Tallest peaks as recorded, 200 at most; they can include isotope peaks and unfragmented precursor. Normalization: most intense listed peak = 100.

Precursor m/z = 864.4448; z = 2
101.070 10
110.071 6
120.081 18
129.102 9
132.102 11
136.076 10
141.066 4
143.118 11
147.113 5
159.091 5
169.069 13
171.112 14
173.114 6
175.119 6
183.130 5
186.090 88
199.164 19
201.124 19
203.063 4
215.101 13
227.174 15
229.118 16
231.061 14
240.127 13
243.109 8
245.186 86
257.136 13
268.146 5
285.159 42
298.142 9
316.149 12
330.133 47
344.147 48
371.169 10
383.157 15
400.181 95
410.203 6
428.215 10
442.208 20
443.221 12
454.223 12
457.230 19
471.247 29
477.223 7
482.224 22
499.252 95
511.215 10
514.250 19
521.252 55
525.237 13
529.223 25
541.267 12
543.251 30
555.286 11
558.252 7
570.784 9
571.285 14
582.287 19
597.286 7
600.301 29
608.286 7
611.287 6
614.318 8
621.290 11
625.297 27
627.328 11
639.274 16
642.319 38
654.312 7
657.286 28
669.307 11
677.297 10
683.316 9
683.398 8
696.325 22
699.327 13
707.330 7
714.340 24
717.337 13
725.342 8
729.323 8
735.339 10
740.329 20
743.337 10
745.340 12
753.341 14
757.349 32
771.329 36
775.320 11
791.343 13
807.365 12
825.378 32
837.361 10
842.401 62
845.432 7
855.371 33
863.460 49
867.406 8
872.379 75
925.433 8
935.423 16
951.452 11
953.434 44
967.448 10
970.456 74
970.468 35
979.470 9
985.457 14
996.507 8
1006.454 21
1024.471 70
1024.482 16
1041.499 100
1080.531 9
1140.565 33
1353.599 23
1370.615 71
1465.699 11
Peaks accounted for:
* 132.102 = y1 +L
* 245.186 = y2 +L
* 186.090 = b2 +AN
* 285.159 = b3 +V
* 400.181 = b4 +D
* 499.252 = b5 +V
* 600.301 = b6 +T
* 714.340 = b7 +N
* 842.401 = b8 +Q
* 970.456 = b9 +Q
* 1041.499 = b10 +A
* 1140.565 = b11 +V
* 1370.615 = b13 +DD
* 227.174 = y2-18
* 383.157 = b4-17
* 482.224 = b5-17
* 582.287 = b6-18
* 696.325 = b7-18
* 825.378 = b8-17
* 953.434 = b9-17
* 1024.471 = b10-17
* 1353.599 = b13-17
* 1465.699 = b14-18
* 143.118 = internal AV-28
* 171.112 = internal AV
* 201.124 = internal VT
* 215.101 = internal VD
* 229.118 = internal DL
* 231.061 = internal DD
* 243.109 = internal NQ
* 298.142 = internal DVT-18
* 316.149 = internal DVT
* 344.147 = internal DDL
* 371.169 = internal NQQ
* 428.215 = internal NVDV
* 442.208 = internal NQQA
* 457.230 = internal DDLL
* 101.070 = imm Q
Proposed sequence: ANVDVTNQQAVDDLLL (0.99)
Chemical formula: C73H122N20O28
Calculated monoisotopic mass: 1726.8737 Da
Backbone bonds with an ion: 13 of 15
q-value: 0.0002
Neutral mass: 1726.875 Da
Order taken from the database: A1-N2

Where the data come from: Protease: trypsin.